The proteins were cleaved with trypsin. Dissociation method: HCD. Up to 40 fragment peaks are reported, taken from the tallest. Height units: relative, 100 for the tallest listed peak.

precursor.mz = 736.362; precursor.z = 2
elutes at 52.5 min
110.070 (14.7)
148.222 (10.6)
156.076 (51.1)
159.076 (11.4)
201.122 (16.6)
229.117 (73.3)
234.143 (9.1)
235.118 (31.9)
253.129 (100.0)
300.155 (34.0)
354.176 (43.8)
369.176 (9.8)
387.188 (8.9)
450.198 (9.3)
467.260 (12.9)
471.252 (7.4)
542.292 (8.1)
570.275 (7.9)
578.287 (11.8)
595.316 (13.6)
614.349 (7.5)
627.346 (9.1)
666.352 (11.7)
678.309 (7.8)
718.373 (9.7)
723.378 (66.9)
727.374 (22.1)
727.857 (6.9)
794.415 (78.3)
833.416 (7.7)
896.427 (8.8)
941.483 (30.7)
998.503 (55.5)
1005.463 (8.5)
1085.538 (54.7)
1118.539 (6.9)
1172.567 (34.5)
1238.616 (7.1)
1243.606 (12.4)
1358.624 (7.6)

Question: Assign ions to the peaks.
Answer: {"156.08": "y1 +H", "253.13": "y2 +P", "354.18": "y3 +T", "467.26": "y4 +I", "595.32": "y5 +Q", "666.35": "y6 +A", "723.38": "y7 +G", "794.42": "y8 +A", "941.48": "y9 +F", "998.50": "y10 +G", "1085.54": "y11 +S", "1172.57": "y12 +S", "1243.61": "y13 +A", "1358.62": "y14 +D", "229.12": "b2 +LD", "300.16": "b3 +A", "387.19": "b4 +S", "678.31": "b7 +SGF", "1005.46": "b11", "1118.54": "b12 +I", "235.12": "y2-H2O", "578.29": "y5-NH3", "369.18": "b4-H2O", "201.12": "a2", "159.08": "AS internal", "110.07": "immonium H"}

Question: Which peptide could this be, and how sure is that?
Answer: LDASSGFAGAQITPH, probability 99%

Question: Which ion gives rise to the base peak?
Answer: The ion y2 gives the peak at m/z 253.129; it corresponds to the last 2 residues (PH), charge 1+.

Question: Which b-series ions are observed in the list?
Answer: b2, b3, b4, b7, b11 and b12.

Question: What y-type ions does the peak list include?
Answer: y1, y2, y3, y4, y5, y6, y7, y8, y9, y10, y11, y12, y13 and y14.